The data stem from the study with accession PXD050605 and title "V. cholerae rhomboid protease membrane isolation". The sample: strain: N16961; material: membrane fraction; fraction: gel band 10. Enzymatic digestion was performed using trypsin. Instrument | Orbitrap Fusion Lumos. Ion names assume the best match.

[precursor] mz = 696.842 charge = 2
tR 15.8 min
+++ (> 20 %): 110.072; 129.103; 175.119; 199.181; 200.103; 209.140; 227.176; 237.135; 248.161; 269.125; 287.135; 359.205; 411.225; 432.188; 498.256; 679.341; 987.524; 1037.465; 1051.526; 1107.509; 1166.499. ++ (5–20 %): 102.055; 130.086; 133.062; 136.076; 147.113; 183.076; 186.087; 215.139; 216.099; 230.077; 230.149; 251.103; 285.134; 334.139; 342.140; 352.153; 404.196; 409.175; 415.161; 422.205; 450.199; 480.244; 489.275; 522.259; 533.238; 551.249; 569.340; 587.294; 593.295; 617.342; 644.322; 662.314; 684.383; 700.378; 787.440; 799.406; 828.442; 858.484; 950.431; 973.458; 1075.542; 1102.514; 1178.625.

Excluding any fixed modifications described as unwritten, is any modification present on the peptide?
Yes. Reportable: oxidation on M10.

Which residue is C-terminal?
Lysine, symbol K.

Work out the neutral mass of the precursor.
The m/z less the proton mass (1.00728), all multiplied by 2, is 1391.669 Da.

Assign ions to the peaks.
a2	199.18
y1-18	129.10
b2	227.18
y10	1166.50
y9	1037.47
y1	147.11
y9-64	973.46
y5	593.30
y3	409.18
y4	522.26
y1-17	130.09
imm E	102.06
y8	950.43

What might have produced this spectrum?
LLESDNQALM(ox)DK, high, 90%

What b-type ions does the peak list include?
b2.

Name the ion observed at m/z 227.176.
The peak at m/z 227.176 belongs to b2, i.e. the first 2 residues (LL), charge 1+.